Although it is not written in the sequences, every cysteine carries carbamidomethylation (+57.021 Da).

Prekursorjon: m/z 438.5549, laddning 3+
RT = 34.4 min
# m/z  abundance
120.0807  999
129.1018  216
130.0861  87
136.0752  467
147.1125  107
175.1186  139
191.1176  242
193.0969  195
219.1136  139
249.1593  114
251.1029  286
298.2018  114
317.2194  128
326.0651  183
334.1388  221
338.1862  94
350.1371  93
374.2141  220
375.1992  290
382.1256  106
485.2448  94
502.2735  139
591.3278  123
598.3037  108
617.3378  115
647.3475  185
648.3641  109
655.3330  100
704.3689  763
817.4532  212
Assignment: FADYISK(gg)ARE
Certainty: 0.99
Molecular formula: C58H88N16O19 | Bond coverage: 6 of 9 | Protein's organism: Mus musculus | Precursor neutral mass: 1312.643 Da | Residues whose order the peaks leave open: F1-A2, A8-E10
Interpreted peaks: y3 = 375.1992; y4 = 617.3378; y5 = 704.3689; y6 = 817.4532; b2 = 219.1136; b3 = 334.1388; a2 = 191.1176; internal-ADY = 350.1371; immonium F = 120.0807; immonium Y = 136.0752

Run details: Sample origin: Mus musculus. Sample details: material: tibialis anterior muscle (pooled); extract: diGly (K-ε-GG) ubiquitin remnant peptide enrichment. Digested with trypsin. The measurements used Orbitrap Fusion Lumos as the mass spectrometer and HCD for fragmentation.